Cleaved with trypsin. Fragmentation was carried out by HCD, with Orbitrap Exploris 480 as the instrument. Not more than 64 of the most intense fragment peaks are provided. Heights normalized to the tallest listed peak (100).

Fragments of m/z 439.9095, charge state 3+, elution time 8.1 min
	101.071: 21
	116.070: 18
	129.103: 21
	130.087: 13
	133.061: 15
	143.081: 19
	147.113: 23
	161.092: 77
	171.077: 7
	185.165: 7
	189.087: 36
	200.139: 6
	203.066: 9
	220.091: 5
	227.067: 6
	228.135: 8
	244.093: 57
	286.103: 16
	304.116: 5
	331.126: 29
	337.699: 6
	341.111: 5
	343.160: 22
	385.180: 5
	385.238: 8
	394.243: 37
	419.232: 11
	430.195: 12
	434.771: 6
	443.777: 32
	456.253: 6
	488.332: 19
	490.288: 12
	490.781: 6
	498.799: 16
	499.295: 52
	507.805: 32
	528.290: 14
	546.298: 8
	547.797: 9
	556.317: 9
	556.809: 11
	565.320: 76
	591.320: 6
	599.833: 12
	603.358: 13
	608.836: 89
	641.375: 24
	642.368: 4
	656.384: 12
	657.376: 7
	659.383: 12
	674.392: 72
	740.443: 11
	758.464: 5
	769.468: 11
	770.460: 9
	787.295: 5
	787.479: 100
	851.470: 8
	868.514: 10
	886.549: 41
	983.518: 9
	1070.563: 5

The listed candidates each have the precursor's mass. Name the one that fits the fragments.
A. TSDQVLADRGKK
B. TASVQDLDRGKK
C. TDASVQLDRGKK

Candidate A.

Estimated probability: 0.99
Marked peaks:
101.071 → immonium Q
129.103 → y1-H2O
130.087 → y1-NH3
147.113 → y1
161.092 → a2
171.077 → b2-H2O
189.087 → b2
200.139 → int QV-CO
203.066 → int SD
228.135 → int QV
244.093 → int DQ
286.103 → b3-H2O
304.116 → b3
331.126 → int SDQ
337.699 → y6(2+)
343.160 → int DQV
385.238 → y7-H2O(2+)
394.243 → y7(2+)
430.195 → int SDQV
434.771 → y8-H2O(2+)
443.777 → y8(2+)
456.253 → int LADR
488.332 → y4
498.799 → y9-H2O(2+)
499.295 → y9-NH3(2+)
507.805 → y9(2+)
556.317 → y10-H2O(2+)
556.809 → y10-NH3(2+)
565.320 → y10(2+)
599.833 → y11-H2O(2+)
603.358 → y5
608.836 → y11(2+)
656.384 → y6-H2O
674.392 → y6
769.468 → y7-H2O
770.460 → y7-NH3
787.479 → y7
886.549 → y8